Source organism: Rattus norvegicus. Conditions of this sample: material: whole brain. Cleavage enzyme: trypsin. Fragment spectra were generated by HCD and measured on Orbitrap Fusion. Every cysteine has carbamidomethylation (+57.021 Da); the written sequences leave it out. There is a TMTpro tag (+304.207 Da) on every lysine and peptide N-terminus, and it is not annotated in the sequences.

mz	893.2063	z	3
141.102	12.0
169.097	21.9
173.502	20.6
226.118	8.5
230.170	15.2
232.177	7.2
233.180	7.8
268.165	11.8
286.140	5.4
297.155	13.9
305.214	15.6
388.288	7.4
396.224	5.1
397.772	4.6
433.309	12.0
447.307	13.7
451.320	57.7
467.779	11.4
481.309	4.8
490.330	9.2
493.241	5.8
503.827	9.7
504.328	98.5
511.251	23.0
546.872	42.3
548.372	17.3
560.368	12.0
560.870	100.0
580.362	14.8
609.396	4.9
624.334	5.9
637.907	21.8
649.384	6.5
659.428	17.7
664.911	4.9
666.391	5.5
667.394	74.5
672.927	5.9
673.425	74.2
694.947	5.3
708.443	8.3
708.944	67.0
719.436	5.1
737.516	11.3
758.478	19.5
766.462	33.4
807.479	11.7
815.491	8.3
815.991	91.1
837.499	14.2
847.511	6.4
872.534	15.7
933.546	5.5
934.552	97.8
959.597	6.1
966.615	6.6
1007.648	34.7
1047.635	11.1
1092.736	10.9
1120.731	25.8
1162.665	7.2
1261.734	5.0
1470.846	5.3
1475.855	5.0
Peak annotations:
ion	m/z
y1	451.320
y2	580.362
y3	667.394
y4	766.462
y5	837.499
y6	934.552
y6^2+	467.779
y7	1047.635
y8	1162.665
y9	1261.734
b1	737.516
b2^2+	397.772
b3^2+	447.307
b4	1007.648
b4^2+	504.328
b5	1120.731
b5^2+	560.870
b6^2+	609.396
b7^2+	637.907
b8^2+	673.425
b9^2+	708.944
b10^2+	758.478
b11^2+	815.991
b12^2+	872.534
y1-18	433.309
y3-18	649.384
b8-17^2+	664.911
b11-17^2+	807.479
a5	1092.736
internal-PA-28	141.102
internal-PA	169.097
internal-PGA	226.118
internal-LPG	268.165
internal-AVD	286.140
internal-PGAA	297.155
internal-PGAAV	396.224
internal-PGAAVD	511.251
intact tag	305.214
Best match: KGVNLPGAAVDLPAVSEK [99%]
Modified residues: only the fixed ones; Calculated monoisotopic mass: 2676.5996 Da; Intensity explained: 81%; Cleavages seen: 17 of 17; Measured neutral mass: 2676.597 Da